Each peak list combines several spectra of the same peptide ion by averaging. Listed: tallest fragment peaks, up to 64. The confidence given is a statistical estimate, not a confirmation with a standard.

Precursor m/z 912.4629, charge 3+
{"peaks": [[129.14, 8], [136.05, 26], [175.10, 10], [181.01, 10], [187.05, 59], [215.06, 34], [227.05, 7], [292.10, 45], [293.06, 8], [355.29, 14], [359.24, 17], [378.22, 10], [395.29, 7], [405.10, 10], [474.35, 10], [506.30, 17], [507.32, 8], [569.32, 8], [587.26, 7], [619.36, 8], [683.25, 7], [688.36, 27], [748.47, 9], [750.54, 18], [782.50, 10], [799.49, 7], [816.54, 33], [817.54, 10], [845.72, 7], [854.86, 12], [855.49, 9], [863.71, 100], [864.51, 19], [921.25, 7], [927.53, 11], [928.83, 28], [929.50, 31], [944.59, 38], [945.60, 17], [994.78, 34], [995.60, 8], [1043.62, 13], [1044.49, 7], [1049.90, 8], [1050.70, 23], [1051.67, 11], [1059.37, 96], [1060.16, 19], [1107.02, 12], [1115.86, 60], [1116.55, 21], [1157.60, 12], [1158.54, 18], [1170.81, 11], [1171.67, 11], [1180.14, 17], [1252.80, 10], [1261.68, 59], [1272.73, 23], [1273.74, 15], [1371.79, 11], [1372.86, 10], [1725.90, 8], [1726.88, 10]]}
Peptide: TIYQIEMMPEKVDNVQQTLDALR (almost certain)
PTMs: none | Monoisotopic mass: 2734.3670 Da | Intensity explained: 66% | Cleavages seen: 19 of 22 | Source protein: Peptidoglycan D,D-transpeptidase MrdA (mrdA, P0AD65) | Residues: 84-106 | Organism: Escherichia coli | Order taken from the database: T1-I2, P9-E10, A21-L22
Marked peaks: 136.05 is immonium Y, 175.10 is y_1, 187.05 is a_2, 215.06 is b_2, 359.24 is y_3, 378.22 is b_3, 474.35 is y_4, 506.30 is b_4, 507.32 is b_4 isotope, 569.32 is y_5-H2O, 587.26 is y_5, 619.36 is b_5, 683.25 is b_11++, 688.36 is y_6, 748.47 is b_6, 750.54 is y_13++, 799.49 is y_7-NH3, 816.54 is y_7, 817.54 is y_7 isotope, 863.71 is y_15++, 927.53 is y_8-NH3, 928.83 is y_16++, 944.59 is y_8, 945.60 is y_8 isotope, 994.78 is y_17++, 1043.62 is y_9, 1044.49 is y_9 isotope, 1059.37 is y_18++, 1115.86 is y_19++, 1157.60 is y_10, 1170.81 is y_20-H2O++, 1272.73 is y_11, 1273.74 is y_11 isotope, 1371.79 is y_12, 1372.86 is y_12 isotope, 1725.90 is y_15, 1726.88 is y_15 isotope

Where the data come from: Organism(s): Escherichia coli. Fragmentation = HCD. Fragment m/z values are accurate only to about 0.5.